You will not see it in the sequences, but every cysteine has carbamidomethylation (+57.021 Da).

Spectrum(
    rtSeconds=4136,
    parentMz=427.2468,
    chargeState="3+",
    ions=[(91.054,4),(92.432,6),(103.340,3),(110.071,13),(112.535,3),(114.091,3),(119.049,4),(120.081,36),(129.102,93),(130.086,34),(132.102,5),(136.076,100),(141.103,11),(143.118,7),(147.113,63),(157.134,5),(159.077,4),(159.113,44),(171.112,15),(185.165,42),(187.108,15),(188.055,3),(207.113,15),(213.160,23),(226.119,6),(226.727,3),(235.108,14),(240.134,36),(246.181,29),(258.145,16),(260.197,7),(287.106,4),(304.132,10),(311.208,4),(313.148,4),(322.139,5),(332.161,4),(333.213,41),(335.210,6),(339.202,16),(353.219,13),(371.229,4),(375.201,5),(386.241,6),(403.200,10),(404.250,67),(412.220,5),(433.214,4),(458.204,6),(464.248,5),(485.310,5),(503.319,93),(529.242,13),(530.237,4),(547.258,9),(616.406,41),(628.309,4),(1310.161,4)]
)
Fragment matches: 147.11 y1, 246.18 y2, 333.21 y3, 404.25 y4, 503.32 y5, 616.41 y6, 235.11 b2, 322.14 b3, 129.10 y1-H2O, 130.09 y1-NH3, 386.24 y4-H2O, 485.31 y5-H2O, 304.13 b3-H2O, 403.20 b4-H2O, 207.11 a2, 143.12 int(VA-CO), 159.08 int(AS), 159.11 int(SV-CO), 171.11 int(VA), 185.17 int(VI-CO), 187.11 int(SV), 213.16 int(VI), 240.13 int(ASV-H2O), 258.15 int(ASV), 371.23 int(IVAS), 136.08 Imm-Y
Interpretation: YASVGSVIVASVK
Confidence: 0.99
PTMs: none
Chemical formula: C58H98N14O18
Mass error: +0.2 ppm
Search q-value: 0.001
Protein: Large ribosomal subunit protein uL14 (rplN, P56039)
Residues: 32-44
Species: Helicobacter pylori
Order not shown by the fragments: Y1-A2, V4-V7

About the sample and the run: The digesting enzyme was trypsin.